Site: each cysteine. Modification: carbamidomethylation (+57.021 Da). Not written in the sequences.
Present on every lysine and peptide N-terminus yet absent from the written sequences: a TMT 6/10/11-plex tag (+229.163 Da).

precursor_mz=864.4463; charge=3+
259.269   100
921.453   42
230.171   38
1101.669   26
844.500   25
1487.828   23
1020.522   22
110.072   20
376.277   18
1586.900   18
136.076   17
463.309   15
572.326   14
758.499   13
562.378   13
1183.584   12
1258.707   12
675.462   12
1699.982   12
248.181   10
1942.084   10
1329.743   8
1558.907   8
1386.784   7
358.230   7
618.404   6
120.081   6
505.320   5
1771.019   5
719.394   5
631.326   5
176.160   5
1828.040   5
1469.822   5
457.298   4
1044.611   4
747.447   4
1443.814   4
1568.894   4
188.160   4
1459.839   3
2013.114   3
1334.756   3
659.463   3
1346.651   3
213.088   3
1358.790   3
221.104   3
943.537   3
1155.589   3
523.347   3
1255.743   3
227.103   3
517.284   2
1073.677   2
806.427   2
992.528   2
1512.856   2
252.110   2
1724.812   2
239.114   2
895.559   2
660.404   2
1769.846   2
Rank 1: QVDFSDVYYTANHM(+15.99)IVSK
P(correct): 99%
Mods: oxidation on M14 | Precursor error: +1.1 ppm | Explained intensity: 43% | Cleavages seen: 14 of 17 | Protein: Arginine-binding extracellular protein ArtP (artP, P54535) | Location: 107-124 | Observed mass: 2590.317 Da
Peak assignments:
259.269   100 <unassigned>
921.453   42 <b6>
230.171   38 <tag ion>
1101.669   26 <unassigned>
844.500   25 <unassigned>
1487.828   23 <unassigned>
1020.522   22 <b7>
110.072   20 <Imm-H>
376.277   18 <y1>
1586.900   18 <unassigned>
136.076   17 <Imm-Y>
463.309   15 <y2>
572.326   14 <b3>
758.499   13 <y5-CH4SO>
562.378   13 <y3>
1183.584   12 <b8>
1258.707   12 <unassigned>
675.462   12 <y4>
1699.982   12 <unassigned>
248.181   10 <unassigned>
1942.084   10 <unassigned>
1329.743   8 <unassigned>
1558.907   8 <unassigned>
1386.784   7 <unassigned>
358.230   7 <b1>
618.404   6 <unassigned>
120.081   6 <Imm-F>
505.320   5 <unassigned>
1771.019   5 <unassigned>
719.394   5 <b4>
631.326   5 <unassigned>
176.160   5 <unassigned>
1828.040   5 <unassigned>
1469.822   5 <unassigned>
457.298   4 <b2>
1044.611   4 <unassigned>
747.447   4 <unassigned>
1443.814   4 <unassigned>
1568.894   4 <unassigned>
188.160   4 <unassigned>
1459.839   3 <unassigned>
2013.114   3 <unassigned>
1334.756   3 <unassigned>
659.463   3 <unassigned>
1346.651   3 <b9>
213.088   3 <unassigned>
1358.790   3 <unassigned>
221.104   3 <unassigned>
943.537   3 <unassigned>
1155.589   3 <a8>
523.347   3 <unassigned>
1255.743   3 <unassigned>
227.103   3 <unassigned>
517.284   2 <unassigned>
1073.677   2 <unassigned>
806.427   2 <b5>
992.528   2 <a7>
1512.856   2 <unassigned>
252.110   2 <unassigned>
1724.812   2 <unassigned>
239.114   2 <unassigned>
895.559   2 <y6-CH4SO>
660.404   2 <unassigned>
1769.846   2 <b13>

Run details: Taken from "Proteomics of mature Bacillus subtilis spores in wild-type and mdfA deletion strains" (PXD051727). Sample organism: Bacillus subtilis PY79. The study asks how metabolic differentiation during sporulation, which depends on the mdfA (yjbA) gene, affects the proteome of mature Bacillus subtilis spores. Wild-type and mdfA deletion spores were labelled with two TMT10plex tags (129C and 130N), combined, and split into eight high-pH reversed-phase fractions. Sample conditions: strain: PY79; material: mature spores; extract: high pH reversed-phase peptide fraction; fraction: 5. Peptides were generated by digestion with trypsin. The instrument used was Orbitrap Fusion.